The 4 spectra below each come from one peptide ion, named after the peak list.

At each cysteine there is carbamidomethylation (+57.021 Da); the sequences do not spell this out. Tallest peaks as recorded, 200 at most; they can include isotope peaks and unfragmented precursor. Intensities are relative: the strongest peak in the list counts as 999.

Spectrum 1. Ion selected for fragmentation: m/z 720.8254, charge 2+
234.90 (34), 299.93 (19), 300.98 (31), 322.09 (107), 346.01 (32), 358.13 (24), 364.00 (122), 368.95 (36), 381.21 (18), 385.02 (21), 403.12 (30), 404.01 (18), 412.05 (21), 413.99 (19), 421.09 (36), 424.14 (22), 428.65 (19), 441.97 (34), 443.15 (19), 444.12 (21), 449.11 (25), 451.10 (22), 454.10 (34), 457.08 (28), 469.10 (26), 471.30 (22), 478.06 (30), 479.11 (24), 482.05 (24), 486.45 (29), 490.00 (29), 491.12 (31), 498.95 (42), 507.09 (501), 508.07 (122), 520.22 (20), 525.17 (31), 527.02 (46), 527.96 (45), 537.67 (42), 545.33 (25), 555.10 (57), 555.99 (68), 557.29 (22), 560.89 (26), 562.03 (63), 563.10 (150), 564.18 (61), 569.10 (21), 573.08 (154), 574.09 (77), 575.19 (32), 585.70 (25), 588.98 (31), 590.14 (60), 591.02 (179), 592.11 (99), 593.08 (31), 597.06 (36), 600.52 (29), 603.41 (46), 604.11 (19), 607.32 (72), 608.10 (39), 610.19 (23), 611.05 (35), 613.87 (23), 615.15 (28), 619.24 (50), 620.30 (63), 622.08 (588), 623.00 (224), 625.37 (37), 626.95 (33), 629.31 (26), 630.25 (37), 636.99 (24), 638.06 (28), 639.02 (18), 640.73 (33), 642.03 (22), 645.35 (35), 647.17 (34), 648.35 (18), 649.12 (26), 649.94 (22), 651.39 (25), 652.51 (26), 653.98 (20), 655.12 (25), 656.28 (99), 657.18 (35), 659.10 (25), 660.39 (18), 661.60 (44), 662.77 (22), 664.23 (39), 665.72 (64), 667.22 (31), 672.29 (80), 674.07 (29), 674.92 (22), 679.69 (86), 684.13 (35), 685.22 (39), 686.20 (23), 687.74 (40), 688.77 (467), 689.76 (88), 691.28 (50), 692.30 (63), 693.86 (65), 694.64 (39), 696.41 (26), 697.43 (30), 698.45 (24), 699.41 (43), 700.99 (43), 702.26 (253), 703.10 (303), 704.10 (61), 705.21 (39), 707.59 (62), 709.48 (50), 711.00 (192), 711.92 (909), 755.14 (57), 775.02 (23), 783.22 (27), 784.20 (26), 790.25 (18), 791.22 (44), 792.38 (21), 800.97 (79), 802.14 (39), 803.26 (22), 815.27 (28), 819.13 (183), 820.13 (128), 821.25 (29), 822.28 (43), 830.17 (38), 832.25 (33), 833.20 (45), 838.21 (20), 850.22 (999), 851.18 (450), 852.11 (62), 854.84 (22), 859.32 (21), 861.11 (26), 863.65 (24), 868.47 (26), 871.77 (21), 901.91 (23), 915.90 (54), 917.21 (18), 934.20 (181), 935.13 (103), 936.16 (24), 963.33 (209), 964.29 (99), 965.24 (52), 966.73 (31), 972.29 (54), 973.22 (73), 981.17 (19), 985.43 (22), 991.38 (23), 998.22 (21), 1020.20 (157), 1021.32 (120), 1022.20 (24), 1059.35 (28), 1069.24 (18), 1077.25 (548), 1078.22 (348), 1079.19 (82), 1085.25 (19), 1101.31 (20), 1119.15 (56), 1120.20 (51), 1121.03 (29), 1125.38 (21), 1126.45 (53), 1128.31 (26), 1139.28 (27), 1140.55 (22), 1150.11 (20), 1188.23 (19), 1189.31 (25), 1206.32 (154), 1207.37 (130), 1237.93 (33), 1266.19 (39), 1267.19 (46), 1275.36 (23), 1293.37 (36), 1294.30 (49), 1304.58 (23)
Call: M[Oxidation]SEGGIEVDGQFR 99%
Taxon: Ceratopteris richardii
Fragment matches:
234.90,b2
322.09,y2
346.01,b3-H2O
364.00,b3
478.06,b5
507.09,y4
508.07,y4 isotope
573.08,b6-H2O
574.09,b6-H2O isotope
591.02,b6
622.08,y5
623.00,y5 isotope
711.92,p-H2O++
819.13,b8
850.22,y7
851.18,y7 isotope
934.20,b9
935.13,b9 isotope
963.33,y8
964.29,y8 isotope
973.22,b10-H2O
1020.20,y9
1021.32,y9 isotope
1059.35,y10-H2O
1077.25,y10
1078.22,y10 isotope
1206.32,y11
1207.37,y11 isotope
1275.36,y12-H2O
1293.37,y12

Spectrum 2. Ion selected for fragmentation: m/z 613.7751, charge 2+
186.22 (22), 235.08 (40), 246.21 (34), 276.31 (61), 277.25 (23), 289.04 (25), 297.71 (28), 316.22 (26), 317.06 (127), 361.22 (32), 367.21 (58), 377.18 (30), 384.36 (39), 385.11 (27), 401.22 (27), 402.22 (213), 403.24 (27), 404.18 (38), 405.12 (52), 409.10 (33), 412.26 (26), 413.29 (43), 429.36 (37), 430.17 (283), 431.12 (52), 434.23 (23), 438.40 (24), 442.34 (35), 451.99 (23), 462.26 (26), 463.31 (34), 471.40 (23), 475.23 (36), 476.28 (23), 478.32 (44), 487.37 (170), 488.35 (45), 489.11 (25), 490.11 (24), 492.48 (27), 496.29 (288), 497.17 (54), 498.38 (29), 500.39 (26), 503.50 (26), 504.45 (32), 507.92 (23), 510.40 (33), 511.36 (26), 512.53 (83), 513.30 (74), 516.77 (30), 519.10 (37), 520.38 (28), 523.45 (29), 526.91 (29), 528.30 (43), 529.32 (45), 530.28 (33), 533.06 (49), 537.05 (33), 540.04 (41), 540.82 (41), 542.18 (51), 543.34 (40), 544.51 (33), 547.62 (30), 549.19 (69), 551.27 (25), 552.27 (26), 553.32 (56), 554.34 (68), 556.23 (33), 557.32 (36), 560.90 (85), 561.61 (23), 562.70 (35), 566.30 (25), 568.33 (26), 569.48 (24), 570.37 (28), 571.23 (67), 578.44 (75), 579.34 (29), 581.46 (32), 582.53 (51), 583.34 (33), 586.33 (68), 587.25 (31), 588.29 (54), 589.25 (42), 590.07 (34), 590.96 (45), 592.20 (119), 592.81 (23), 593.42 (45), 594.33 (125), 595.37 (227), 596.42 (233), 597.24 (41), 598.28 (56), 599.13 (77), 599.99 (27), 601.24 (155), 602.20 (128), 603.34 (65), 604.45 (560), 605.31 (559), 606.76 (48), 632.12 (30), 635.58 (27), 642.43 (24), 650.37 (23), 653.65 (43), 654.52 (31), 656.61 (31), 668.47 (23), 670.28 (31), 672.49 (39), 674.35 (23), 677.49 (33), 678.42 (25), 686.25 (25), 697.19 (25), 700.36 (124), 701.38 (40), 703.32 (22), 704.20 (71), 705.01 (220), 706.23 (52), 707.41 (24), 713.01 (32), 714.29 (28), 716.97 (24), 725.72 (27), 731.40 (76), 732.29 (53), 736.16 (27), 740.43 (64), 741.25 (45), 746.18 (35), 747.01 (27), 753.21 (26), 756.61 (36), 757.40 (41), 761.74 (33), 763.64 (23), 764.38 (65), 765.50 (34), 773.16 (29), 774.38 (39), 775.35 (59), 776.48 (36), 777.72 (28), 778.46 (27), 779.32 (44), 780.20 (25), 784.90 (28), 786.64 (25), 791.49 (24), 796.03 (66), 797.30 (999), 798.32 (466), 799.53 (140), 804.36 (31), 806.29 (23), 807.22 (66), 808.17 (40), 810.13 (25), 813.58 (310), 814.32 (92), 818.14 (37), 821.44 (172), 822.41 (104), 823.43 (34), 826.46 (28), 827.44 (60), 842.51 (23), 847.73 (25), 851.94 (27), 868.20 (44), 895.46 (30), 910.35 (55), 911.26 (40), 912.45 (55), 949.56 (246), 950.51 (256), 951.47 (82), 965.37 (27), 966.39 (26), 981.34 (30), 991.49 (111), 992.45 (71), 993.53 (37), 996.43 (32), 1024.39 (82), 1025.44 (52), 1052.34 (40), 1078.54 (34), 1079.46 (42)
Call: SDNIWDSYAR 98%
Taxon: Ceratopteris richardii
Fragment matches:
246.21,y2
317.06,b3
402.22,a4
430.17,b4
431.12,b4 isotope
496.29,y4
497.17,y4 isotope
604.45,p-H2O++
797.30,y6
798.32,y6 isotope
981.34,b8
1024.39,y8
1025.44,y8 isotope

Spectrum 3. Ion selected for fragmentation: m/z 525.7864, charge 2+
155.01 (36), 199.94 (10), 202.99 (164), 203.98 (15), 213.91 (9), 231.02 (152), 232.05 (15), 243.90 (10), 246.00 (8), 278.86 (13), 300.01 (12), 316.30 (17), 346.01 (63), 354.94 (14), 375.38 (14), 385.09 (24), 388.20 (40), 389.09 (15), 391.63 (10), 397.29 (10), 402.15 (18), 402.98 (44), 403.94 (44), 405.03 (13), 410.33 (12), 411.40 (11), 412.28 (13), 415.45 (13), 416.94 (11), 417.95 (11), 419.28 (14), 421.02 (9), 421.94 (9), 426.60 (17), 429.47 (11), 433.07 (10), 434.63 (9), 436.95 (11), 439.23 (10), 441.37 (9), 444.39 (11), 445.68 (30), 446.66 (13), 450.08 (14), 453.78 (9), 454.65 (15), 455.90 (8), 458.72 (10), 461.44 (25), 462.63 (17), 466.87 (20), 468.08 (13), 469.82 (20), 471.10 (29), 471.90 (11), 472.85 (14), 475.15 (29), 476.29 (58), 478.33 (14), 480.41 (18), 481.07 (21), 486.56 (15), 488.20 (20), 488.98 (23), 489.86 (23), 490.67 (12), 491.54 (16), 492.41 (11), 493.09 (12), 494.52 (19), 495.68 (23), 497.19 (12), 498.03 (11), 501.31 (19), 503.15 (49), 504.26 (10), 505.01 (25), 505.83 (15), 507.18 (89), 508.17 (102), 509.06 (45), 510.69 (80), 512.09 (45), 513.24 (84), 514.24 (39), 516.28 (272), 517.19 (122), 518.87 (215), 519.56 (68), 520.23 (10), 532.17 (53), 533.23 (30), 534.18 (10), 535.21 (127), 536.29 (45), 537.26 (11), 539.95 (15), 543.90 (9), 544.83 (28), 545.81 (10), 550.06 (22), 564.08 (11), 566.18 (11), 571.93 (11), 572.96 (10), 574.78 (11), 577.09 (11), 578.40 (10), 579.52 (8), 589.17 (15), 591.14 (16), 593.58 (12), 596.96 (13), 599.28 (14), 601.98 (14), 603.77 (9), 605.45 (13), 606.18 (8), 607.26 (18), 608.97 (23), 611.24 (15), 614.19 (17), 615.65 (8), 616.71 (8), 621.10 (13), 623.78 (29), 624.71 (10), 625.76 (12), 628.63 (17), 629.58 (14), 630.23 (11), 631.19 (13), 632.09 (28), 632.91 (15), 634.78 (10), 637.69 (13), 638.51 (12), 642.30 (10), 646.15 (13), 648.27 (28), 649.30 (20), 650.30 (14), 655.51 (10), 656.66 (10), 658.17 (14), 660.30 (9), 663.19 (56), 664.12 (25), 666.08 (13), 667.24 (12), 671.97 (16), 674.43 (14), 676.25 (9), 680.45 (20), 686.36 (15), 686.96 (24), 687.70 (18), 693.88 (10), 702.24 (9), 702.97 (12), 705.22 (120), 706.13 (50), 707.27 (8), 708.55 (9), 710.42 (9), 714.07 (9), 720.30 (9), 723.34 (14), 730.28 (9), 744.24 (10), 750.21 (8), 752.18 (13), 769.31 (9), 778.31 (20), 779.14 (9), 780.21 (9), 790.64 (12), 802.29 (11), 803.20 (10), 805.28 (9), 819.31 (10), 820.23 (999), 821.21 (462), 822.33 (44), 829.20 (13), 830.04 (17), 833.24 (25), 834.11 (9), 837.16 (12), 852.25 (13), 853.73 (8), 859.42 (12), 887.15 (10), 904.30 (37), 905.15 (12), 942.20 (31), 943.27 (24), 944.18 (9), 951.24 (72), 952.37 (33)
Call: VMDGLFGLAK 99%
Taxon: Ceratopteris richardii
Fragment matches:
202.99,a2
231.02,b2
346.01,b3
385.09,b4-H2O
388.20,y4
389.09,y4 isotope
402.98,b4
516.28,b5
517.19,b5 isotope
535.21,y5
536.29,y5 isotope
648.27,y6
663.19,b6
664.12,b6 isotope
705.22,y7
706.13,y7 isotope
820.23,y8
821.21,y8 isotope
833.24,b8
834.11,b8 isotope
904.30,b9
905.15,b9 isotope
951.24,y9
952.37,y9 isotope

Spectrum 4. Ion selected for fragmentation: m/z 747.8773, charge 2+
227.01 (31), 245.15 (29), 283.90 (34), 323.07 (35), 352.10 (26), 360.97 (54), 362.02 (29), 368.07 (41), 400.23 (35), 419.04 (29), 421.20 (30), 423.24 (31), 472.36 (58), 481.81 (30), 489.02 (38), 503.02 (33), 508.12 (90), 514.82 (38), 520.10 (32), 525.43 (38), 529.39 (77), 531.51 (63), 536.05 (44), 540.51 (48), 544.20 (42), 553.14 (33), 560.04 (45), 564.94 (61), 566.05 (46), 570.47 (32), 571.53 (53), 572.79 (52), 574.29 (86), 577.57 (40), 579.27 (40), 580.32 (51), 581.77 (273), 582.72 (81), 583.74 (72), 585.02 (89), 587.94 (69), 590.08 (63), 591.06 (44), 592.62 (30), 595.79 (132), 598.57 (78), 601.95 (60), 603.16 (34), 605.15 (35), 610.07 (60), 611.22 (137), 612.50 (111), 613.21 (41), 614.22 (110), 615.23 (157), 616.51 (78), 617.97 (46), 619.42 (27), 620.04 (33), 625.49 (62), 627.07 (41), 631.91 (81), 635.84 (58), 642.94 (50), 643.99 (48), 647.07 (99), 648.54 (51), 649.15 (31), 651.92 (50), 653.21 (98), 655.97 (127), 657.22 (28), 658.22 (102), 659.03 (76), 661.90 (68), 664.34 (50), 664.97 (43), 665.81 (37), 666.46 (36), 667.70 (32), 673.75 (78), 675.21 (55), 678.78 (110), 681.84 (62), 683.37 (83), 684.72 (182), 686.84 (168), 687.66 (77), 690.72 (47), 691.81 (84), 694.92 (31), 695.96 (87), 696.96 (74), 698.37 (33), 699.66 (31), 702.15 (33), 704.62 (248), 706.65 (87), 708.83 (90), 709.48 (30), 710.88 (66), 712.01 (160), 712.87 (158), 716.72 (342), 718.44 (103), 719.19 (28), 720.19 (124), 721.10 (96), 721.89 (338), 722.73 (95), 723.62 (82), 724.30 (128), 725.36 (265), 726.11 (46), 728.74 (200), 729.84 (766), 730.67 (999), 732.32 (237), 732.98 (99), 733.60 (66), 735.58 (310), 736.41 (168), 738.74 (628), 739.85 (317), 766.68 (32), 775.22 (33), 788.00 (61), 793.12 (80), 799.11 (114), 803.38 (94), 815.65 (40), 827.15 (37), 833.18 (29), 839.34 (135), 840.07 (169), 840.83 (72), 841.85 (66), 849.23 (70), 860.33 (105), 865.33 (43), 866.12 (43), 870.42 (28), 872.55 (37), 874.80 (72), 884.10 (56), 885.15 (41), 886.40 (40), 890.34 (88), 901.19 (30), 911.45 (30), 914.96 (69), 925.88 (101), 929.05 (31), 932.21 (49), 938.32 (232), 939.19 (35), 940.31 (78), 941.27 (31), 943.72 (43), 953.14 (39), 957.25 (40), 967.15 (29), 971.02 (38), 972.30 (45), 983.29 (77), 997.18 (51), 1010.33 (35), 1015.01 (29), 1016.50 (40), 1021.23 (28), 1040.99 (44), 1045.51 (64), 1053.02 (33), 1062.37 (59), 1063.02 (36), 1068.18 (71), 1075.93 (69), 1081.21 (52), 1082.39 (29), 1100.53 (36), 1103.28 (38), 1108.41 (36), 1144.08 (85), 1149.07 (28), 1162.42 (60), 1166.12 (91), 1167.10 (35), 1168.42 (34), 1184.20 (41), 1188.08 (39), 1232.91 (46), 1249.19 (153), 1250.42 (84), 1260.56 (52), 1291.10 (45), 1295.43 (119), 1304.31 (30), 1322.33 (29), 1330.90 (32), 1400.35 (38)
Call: AKEDLVVESYDAR 98%
Taxon: Ceratopteris richardii
Fragment matches:
360.97,y3
611.22,y5
738.74,p-H2O++
839.34,y7
938.32,y8
939.19,y8 isotope
1295.43,y11

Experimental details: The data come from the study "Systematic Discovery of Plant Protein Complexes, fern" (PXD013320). Sample origin: Ceratopteris richardii. Peptides were generated by digestion with trypsin. Tandem mass spectra were obtained on Orbitrap Fusion. Expect fragment mass errors of up to 0.5 m/z.